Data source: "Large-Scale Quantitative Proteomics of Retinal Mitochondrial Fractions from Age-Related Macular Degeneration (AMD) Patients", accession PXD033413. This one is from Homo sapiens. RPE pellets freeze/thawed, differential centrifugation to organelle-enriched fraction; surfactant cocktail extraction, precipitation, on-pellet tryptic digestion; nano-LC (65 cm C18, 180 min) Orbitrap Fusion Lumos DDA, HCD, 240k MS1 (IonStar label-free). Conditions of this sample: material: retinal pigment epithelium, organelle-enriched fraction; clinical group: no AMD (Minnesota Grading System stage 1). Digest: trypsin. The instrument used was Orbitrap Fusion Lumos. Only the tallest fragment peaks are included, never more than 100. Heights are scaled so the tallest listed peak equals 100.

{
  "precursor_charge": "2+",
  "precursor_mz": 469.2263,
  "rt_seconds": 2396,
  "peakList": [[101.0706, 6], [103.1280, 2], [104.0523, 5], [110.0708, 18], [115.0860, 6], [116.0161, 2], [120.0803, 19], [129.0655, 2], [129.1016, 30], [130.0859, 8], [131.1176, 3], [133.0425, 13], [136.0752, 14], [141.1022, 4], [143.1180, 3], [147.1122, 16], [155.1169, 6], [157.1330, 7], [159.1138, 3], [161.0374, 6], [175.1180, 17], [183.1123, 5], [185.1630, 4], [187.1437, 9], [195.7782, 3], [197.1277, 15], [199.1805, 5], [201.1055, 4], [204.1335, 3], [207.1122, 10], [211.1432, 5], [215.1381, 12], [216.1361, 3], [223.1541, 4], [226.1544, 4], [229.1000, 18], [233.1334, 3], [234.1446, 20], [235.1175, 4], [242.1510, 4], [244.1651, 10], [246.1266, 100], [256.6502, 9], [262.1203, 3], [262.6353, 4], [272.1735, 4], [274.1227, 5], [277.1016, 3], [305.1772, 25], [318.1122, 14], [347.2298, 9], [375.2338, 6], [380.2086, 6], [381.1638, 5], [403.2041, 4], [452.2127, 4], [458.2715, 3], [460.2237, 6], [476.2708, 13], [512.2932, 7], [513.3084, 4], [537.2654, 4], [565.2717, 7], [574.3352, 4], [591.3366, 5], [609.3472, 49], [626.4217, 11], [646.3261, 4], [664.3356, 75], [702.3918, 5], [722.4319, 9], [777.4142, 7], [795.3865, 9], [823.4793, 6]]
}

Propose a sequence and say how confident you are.
C(cam)IGMELSK - firm, 99%

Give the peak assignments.
246.1266 [a2] | 664.3356 [y6] | 129.1016 [y1-H2O] | 234.1446 [y2] | 147.1122 [y1] | 318.1122 [int GME] | 133.0425 [a1] | 476.2708 [y4] | 347.2298 [y3] | 130.0859 [y1-NH3] | 777.4142 [y7] | 380.2086 [y7-H2O(2+)] | 460.2237 [prec-H2O(2+)] | 104.0523 [M immonium] | 274.1227 [b2] | 646.3261 [y6-H2O] | 216.1361 [y2-H2O]

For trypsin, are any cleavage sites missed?
No site was missed.

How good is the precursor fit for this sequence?
Computed m/z 469.2277, giving -3.0 ppm error.

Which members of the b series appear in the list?
b2.

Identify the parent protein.
Oxysterol-binding protein-related protein 1 (OSBPL1A, Q9BXW6), residues 556 to 563.